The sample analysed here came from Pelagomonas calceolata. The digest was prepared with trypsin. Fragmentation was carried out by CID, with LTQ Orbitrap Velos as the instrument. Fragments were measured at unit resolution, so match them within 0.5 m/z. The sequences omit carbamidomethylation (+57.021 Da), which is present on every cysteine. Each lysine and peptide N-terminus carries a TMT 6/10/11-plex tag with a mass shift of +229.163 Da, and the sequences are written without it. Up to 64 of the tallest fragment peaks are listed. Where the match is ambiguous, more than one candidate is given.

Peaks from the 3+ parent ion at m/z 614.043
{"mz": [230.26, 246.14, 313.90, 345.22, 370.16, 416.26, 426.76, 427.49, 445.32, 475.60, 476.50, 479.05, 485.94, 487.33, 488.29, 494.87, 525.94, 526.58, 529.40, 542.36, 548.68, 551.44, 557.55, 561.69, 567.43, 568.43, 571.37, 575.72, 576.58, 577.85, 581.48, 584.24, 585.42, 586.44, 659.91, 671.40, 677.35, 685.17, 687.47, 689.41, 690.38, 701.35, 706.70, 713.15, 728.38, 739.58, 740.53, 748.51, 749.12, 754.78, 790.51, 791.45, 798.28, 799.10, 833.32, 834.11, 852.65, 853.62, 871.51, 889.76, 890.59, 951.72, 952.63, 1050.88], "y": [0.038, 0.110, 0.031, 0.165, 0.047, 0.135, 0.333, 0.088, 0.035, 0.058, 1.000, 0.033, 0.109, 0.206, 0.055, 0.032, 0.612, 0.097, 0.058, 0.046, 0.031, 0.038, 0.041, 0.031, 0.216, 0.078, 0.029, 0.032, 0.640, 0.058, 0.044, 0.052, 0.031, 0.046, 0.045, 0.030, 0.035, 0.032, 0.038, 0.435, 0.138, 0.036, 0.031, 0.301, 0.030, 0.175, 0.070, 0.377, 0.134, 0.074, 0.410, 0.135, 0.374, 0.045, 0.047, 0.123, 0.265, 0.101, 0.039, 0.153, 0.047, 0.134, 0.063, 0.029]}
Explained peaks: 246.14 [y2 +AR]; 345.22 [y3 +V]; 416.26 [y4 +A]; 487.33 [y5 +A]; 689.41 [y7 +SD]; 790.51 [y8 +T]; 445.32 [y9²⁺ +V]; 494.87 [y10²⁺ +V]; 551.44 [y11²⁺ +I]; 529.40 [b3 +LSV]; 739.58 [b5 +PL]; 852.65 [b6 +I]; 951.72 [b7 +V]; 476.50 [b7²⁺]; 1050.88 [b8 +V]; 525.94 [b8²⁺]; 576.58 [b9²⁺ +T]; 713.15 [b12²⁺ +SDA]; 748.51 [b13²⁺ +A]; 798.28 [b14²⁺ +V]; 671.40 [y7-H2O]; 871.51 [y9-H2O]; 485.94 [y10-H2O²⁺]; 567.43 [b9-H2O²⁺]; 488.29 [y5 iso1]; 690.38 [y7 iso1]; 791.45 [y8 iso1]; 853.62 [b6 iso1]; 952.63 [b7 iso1]
Match: LSVPLIVVTSDAAVAR
Confidence: firm
Alternative assignments: none in contention
Molecular formula: C80[13C]4H147N20[15N]O24
Bond coverage: 10 of 15
Precursor neutral mass: 1839.107 Da